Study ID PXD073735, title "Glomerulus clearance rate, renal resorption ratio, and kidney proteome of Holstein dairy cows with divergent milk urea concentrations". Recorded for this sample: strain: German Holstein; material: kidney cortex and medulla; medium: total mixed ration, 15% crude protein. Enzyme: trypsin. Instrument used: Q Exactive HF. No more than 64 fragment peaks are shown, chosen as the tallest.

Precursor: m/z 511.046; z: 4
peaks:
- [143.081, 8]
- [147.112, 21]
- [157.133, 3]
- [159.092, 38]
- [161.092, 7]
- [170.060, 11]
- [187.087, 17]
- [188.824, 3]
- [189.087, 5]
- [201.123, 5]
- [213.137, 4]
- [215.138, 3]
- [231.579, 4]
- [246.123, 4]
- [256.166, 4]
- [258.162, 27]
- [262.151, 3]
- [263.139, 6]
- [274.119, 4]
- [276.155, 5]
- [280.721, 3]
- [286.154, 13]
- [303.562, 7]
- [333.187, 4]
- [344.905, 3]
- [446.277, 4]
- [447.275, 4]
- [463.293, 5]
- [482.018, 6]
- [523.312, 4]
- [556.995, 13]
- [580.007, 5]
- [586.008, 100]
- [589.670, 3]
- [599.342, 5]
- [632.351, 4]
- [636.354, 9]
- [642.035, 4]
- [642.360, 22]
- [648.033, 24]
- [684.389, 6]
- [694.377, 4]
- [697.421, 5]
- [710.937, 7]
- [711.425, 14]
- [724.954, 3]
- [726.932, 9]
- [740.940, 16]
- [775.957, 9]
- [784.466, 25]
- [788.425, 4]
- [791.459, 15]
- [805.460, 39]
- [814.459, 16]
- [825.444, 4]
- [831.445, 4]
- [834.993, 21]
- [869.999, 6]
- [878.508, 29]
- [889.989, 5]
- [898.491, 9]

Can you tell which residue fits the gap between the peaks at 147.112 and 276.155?
They sit 129.043 apart, and that matches glutamate (E) (residue mass 129.043).

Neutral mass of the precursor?
Applying (m/z − 1.00728) × 4 yields 2040.155 Da.

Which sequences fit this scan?
VWSTFLRPELVRPALEK [0.99]

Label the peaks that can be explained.
y1 = 147.112 | Imm-W = 159.092 | internal ST-CO = 161.092 | internal ST = 189.087 | internal WS-CO = 246.123 | a2 = 258.162 | internal WS = 274.119 | y2 = 276.155 | b2 = 286.154 | y8++ = 463.293 | y13+++ = 523.312 | y14+++ = 556.995 | y15+++ = 586.008 | b16+++ = 632.351 | y16+++ = 648.033 | y12++ = 710.937 | y13-NH3++ = 775.957 | y13++ = 784.466 | y14++ = 834.993 | y15-NH3++ = 869.999 | y15++ = 878.508

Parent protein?
NADP-dependent oxidoreductase domain-containing protein (LOC527068, A0AAA9SSS7), residues 85 to 101.

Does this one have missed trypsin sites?
No, none.

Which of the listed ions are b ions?
b2 and b16.

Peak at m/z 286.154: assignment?
m/z 286.154 is b2: the first 2 residues (VW), charge 1+.